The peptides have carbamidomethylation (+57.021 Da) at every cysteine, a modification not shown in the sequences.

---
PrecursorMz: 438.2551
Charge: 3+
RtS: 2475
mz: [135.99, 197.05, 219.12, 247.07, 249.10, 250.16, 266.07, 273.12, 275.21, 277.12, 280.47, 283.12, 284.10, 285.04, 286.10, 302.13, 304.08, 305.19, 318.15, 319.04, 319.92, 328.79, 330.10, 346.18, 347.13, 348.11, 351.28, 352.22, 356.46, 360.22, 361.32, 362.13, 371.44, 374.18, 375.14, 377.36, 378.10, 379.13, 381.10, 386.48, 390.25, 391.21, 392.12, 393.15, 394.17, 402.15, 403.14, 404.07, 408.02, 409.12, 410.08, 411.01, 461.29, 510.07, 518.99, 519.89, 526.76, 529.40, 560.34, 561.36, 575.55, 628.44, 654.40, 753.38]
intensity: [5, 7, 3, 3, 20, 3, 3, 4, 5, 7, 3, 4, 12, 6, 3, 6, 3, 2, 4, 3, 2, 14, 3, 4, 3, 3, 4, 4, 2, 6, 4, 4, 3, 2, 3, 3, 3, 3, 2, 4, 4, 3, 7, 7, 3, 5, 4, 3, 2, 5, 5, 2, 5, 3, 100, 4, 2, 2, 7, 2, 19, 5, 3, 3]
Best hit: YLYTLVVADKK
Confidence in the match: 98%
Chemical formula: C63H101N13O17
Theoretical neutral mass: 1311.7438 Da
Share of listed intensity explained: 44%
Taxon: Trypanosoma cruzi
Residues whose order the peaks leave open: Y3-L5
Peak assignments: 275.21 y2, 390.25 y3, 461.29 y4, 560.34 y5, 518.99 y9++, 575.55 y10++, 277.12 b2, 654.40 b5, 753.38 b6, 249.10 a2, 561.36 y5 isotope

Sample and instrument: This sample is of Trypanosoma cruzi Dm28c origin. Experimental condition: strain: Dm28c; genotype: wild type. The protease used was trypsin. Instrument of acquisition: LTQ Orbitrap XL ETD. Fragment m/z values are accurate only to about 0.5.